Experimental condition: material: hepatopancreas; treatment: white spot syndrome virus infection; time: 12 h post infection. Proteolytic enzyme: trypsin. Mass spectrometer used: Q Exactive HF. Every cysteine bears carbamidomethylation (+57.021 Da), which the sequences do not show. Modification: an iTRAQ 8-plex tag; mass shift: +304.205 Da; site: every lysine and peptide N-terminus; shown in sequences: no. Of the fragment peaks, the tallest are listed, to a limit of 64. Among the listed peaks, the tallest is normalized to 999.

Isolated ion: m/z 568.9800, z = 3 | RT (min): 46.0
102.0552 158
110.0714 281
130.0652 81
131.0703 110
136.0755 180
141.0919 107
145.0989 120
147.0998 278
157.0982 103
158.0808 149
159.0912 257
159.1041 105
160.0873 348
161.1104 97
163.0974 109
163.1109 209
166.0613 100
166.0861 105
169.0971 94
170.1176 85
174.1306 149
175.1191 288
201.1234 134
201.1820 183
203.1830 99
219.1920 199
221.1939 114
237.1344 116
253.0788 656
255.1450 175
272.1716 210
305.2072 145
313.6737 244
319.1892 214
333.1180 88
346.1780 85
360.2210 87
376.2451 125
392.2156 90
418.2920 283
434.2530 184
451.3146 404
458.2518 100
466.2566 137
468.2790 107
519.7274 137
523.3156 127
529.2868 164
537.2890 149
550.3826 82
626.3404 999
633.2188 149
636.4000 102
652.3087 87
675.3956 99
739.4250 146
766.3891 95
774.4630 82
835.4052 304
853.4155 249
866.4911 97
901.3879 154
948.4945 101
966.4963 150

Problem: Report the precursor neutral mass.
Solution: (m/z − 1.00728) × 3 = 1703.918 Da.

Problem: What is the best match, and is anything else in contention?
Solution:
1. ESTSGSLLPAWPR, probability 0.99

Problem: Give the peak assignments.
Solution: y(1) at 175.1191 | y(2) at 272.1716 | y(3) at 458.2518 | y(4) at 529.2868 | y(5) at 626.3404 | y(5)^2+ at 313.6737 | y(6) at 739.4250 | b(1) at 434.2530 | b(5) at 766.3891 | b(6) at 853.4155 | b(7) at 966.4963 | y(2)-NH3 at 255.1450 | b(6)-H2O at 835.4052 | b(7)-H2O at 948.4945 | immonium E at 102.0552 | immonium W at 159.0912

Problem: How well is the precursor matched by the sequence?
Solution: Theory gives m/z 568.9789; the error is then +1.9 ppm.

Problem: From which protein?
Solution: Putative FAS-associated factor 2-like (C7M84_010877, A0A423T2Z7), residues 83 to 95.

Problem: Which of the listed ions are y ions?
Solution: y1, y2, y3, y4, y5 and y6.